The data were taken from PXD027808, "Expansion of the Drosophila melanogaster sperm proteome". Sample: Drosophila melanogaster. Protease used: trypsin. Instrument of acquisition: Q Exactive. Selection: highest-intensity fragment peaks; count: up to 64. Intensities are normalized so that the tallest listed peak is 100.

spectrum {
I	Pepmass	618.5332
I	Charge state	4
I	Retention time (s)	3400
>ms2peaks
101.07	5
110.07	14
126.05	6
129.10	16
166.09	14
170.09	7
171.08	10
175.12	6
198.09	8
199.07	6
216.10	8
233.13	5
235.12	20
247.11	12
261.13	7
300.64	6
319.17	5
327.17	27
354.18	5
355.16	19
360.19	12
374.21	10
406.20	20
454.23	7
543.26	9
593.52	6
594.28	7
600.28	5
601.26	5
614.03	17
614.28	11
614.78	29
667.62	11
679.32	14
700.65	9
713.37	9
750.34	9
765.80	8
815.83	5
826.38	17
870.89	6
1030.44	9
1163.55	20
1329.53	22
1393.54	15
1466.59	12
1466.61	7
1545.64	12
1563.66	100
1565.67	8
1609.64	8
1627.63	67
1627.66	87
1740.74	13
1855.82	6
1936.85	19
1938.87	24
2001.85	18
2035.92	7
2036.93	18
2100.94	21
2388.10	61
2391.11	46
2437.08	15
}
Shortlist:
#1 QSGVVM(ox)LLPHSMEGM(diox)GPEHSSGR, 60%
#2 QSGVVM(ox)LLPHSM(diox)EGMGPEHSSGR, 25%
Observed mass: 2470.104 Da
Fragment ions under the best match: 101.07: a1, 110.07: Imm-H, 175.12: y1, 198.09: b2-H2O, 199.07: b2-NH3, 216.10: b2, 319.17: y3, 354.18: b4-H2O, 355.16: b4-NH3, 360.19: internal-VM(ox)L, 374.21: internal-M(ox)LL, 406.20: y4, 454.23: b5-NH3, 543.26: y5, 600.28: b6-H2O, 601.26: b6-NH3, 614.03: precursor-H2O^4, 614.28: precursor-NH3^4, 667.62: y18^3, 700.65: y19^3, 713.37: b7-H2O, 765.80: y14^2, 826.38: y8, 1393.54: y13, 1609.64: y15-H2O, 1627.66: y15, 1740.74: y16, 1936.85: y18-CH4SO, 2035.92: y19-CH4SO